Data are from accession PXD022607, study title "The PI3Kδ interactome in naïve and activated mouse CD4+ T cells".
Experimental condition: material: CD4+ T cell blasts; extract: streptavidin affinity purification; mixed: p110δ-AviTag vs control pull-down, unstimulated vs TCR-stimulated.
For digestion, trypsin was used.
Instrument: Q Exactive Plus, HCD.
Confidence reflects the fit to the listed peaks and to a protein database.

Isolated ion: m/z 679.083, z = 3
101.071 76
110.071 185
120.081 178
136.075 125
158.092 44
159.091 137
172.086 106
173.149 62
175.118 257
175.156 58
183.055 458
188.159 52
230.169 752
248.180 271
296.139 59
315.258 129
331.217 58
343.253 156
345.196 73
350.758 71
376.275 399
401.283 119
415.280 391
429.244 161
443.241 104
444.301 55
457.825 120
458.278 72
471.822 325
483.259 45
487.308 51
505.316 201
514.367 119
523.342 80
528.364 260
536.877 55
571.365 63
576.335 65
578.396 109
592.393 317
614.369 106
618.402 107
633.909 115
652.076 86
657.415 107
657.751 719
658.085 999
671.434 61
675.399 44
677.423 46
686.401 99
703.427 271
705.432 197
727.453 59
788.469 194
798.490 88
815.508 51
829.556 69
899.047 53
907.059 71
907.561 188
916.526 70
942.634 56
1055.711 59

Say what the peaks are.
y1+ +K(+229.16) at 376.275; y2+ +E at 505.316; y3+ +L at 618.402; y4+ +S at 705.432; b1+ +(+229.16)-I at 343.253; b2++ +K(+229.16) at 350.758; b3+ +E at 829.556; b3++ at 415.280; b4+ +L at 942.634; b4++ at 471.822; b5+ +L at 1055.711; b5++ at 528.364; b6++ +Q at 592.393; y2-H2O+ at 487.308; y5-CH4SO+ at 788.469; y6-CH4SO+ at 916.526; a1+ at 315.258; parent-CH4SO+++ at 657.751; imm Q at 101.071; intact tag at 230.169; parent-CH4SO+++ isotope at 658.085

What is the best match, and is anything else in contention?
{"(+229.16)-IK(+229.16)ELLQM(+15.99)SLEK(+229.16)": "very high, 99%"}